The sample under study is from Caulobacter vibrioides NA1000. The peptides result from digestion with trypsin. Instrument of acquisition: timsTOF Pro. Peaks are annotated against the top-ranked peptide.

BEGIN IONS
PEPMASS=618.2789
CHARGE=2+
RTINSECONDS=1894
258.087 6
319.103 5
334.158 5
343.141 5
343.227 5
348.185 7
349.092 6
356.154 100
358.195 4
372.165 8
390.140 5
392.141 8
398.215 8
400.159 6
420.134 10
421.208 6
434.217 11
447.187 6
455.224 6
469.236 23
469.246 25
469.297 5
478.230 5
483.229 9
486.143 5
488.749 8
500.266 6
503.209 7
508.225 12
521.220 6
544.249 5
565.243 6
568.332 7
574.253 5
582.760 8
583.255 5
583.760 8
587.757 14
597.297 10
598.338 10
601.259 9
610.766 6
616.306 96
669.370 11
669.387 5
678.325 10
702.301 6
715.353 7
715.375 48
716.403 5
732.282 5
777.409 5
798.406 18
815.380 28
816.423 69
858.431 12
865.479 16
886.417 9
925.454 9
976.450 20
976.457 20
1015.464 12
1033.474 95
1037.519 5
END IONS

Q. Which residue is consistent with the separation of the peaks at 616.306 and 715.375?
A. Peak-to-peak difference 99.069; matches valine (V), residue mass 99.068.

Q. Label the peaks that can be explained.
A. 356.15 y3; 358.20 y6^2+; 392.14 a4; 398.22 internal FIH; 420.13 b4; 469.24 y4; 508.23 internal C[Carbamidomethyl]TVF; 582.76 y10^2+; 616.31 y5; 715.38 y6; 798.41 y7-H2O; 816.42 y7; 976.46 y8; 1015.46 y9-H2O; 1033.47 y9

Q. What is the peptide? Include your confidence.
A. {"AMGC[Carbamidomethyl]TVFIHAE": "99%"}

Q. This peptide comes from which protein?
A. Myo-inositol catabolism protein IolE (iolE, A0A0H3C7Q5), residues 95 to 105.

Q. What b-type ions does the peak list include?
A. b4.

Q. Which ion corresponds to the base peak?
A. The peak at m/z 356.154 is the ion y3, which here means the last 3 residues (HAE), charge 1+.

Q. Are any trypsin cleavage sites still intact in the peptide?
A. No site was missed.